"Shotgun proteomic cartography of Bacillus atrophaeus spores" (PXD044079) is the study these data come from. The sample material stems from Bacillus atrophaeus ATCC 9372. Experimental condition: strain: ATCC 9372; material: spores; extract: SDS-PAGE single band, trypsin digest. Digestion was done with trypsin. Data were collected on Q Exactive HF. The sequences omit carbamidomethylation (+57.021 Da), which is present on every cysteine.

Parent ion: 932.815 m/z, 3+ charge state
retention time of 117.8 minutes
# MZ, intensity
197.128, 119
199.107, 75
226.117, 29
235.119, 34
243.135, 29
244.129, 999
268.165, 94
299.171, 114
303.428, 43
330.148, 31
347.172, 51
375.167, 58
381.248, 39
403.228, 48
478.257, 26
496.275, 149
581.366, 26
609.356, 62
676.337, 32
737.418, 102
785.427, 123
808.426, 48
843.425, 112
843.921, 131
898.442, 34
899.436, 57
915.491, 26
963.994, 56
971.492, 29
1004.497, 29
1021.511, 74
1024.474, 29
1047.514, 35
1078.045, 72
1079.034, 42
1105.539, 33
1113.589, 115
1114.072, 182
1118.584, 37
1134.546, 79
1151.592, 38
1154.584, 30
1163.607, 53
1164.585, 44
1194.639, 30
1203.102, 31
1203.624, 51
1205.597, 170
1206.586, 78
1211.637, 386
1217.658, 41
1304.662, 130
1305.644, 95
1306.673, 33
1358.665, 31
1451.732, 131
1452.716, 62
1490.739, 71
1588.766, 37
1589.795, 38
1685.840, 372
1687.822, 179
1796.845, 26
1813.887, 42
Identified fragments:
| m/z | ion |
|---|---|
| 197.128 | PV internal |
| 226.117 | b3-H2O |
| 235.119 | PH internal |
| 244.129 | b3 |
| 268.165 | PVA internal |
| 347.172 | a4 |
| 375.167 | b4 |
| 381.248 | PVAL internal |
| 403.228 | y3 |
| 496.275 | PVALD internal |
| 609.356 | PVALDI internal |
| 785.427 | y6 |
| 843.425 | y14 2+ |
| 843.921 | y14 2+ iso1 |
| 898.442 | y15-H2O 2+ |
| 963.994 | y16 2+ |
| 1021.511 | y17 2+ |
| 1047.514 | y8 |
| 1078.045 | y18 2+ |
| 1113.589 | y19 2+ |
| 1134.546 | y9 |
| 1154.584 | y20-NH3 2+ |
| 1203.102 | y21-NH3 2+ |
| 1205.597 | y10 |
| 1211.637 | y21 2+ |
| 1304.662 | y11 |
| 1451.732 | y12 |
| 1588.766 | y13 |
| 1685.840 | y14 |
| 1796.845 | y15-NH3 |
| 1813.887 | y15 |
Call: TAAMPVALDIQPHFVASDFPWVIDR
Confidence in the match: very strong
Could also be: -
Mods: none
Elemental formula: C130H194N32O35S
Share of listed intensity explained: 68%
Bond coverage: 16 of 24
Neutral mass: 2795.423 Da
Residues whose order the peaks leave open: T1-A3, P5-V6, D18-F19, P20-V22, I23-R25